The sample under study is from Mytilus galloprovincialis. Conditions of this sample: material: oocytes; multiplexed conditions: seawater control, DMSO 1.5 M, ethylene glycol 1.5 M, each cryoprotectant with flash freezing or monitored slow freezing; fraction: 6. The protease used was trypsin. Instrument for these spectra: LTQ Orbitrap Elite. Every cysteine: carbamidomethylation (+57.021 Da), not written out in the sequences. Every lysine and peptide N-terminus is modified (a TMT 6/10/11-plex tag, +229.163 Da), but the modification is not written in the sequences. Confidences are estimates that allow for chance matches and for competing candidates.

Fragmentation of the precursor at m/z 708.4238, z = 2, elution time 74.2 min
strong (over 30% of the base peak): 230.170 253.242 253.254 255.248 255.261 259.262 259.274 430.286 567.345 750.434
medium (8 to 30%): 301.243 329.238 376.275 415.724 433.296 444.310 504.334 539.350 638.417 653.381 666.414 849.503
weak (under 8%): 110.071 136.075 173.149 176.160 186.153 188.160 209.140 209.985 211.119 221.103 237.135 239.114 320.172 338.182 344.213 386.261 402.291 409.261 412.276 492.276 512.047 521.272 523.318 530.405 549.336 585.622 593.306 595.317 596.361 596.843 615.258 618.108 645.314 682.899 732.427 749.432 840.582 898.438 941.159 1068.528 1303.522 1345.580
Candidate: VTHVPGYGK
Posterior probability: 99%
PTMs: only the fixed ones
Molecular formula: C60[13C]8H108N14[15N]2O16
Monoisotopic mass: 1414.8338 Da
Precursor error: -0.6 ppm
Taxon: Mytilus galloprovincialis
Precursor neutral mass: 1414.833 Da
Order not shown by the fragments: none
Labelled peaks:
- 376.275: y1
- 433.296: y2
- 596.361: y3
- 653.381: y4
- 750.434: y5
- 849.503: y6
- 329.238: b1
- 430.286: b2
- 567.345: b3
- 666.414: b4
- 492.276: b7^2
- 412.276: b2-H2O
- 549.336: b3-H2O
- 301.243: a1
- 402.291: a2
- 539.350: a3
- 638.417: a4
- 320.172: int THV-H2O
- 338.182: int THV
- 110.071: Imm-H
- 136.075: Imm-Y
- 230.170: whole tag